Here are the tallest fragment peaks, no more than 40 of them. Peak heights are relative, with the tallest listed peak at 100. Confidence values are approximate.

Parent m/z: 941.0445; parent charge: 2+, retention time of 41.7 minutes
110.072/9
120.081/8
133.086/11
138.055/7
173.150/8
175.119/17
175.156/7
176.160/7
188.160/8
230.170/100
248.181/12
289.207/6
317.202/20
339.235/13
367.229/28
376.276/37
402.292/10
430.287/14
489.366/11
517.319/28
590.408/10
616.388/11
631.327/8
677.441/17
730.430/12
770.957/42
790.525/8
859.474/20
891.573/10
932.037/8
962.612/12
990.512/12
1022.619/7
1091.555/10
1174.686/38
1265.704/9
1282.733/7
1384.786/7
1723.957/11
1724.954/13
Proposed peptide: (tmt)-SLSVNEMTLSTLK(tmt), very strong, 99%
Elemental formula: C76[13C]8H147N17[15N]2O26S | Calculated monoisotopic mass: 1880.0694 Da | Precursor mass error: +2.7 ppm | Cleavages seen: 11 of 12 | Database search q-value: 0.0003 | Protein's organism: Homo sapiens | Stretches of unproven order: T11-L12
Annotation:
110.072/9 unassigned
120.081/8 unassigned
133.086/11 unassigned
138.055/7 unassigned
173.150/8 unassigned
175.119/17 unassigned
175.156/7 unassigned
176.160/7 unassigned
188.160/8 unassigned
230.170/100 tag ion
248.181/12 unassigned
289.207/6 a1
317.202/20 b1
339.235/13 unassigned
367.229/28 unassigned
376.276/37 y1
402.292/10 a2
430.287/14 b2
489.366/11 unassigned
517.319/28 b3
590.408/10 y3
616.388/11 b4
631.327/8 unassigned
677.441/17 y4
730.430/12 b5
770.957/42 unassigned
790.525/8 y5
859.474/20 b6
891.573/10 y6
932.037/8 p-H2O 2+
962.612/12 unassigned
990.512/12 b7
1022.619/7 y7
1091.555/10 b8
1174.686/38 unassigned
1265.704/9 y9
1282.733/7 unassigned
1384.786/7 unassigned
1723.957/11 unassigned
1724.954/13 unassigned

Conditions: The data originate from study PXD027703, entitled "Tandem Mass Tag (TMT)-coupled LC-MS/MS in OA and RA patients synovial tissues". Derived from Homo sapiens. The sample: run type: fraction series; material: synovial tissue; mixed groups: rheumatoid arthritis pools and osteoarthritis pools; extract: high pH reversed-phase peptide fraction. enzyme=trypsin. MS2 spectra: HCD, acquired on Q Exactive.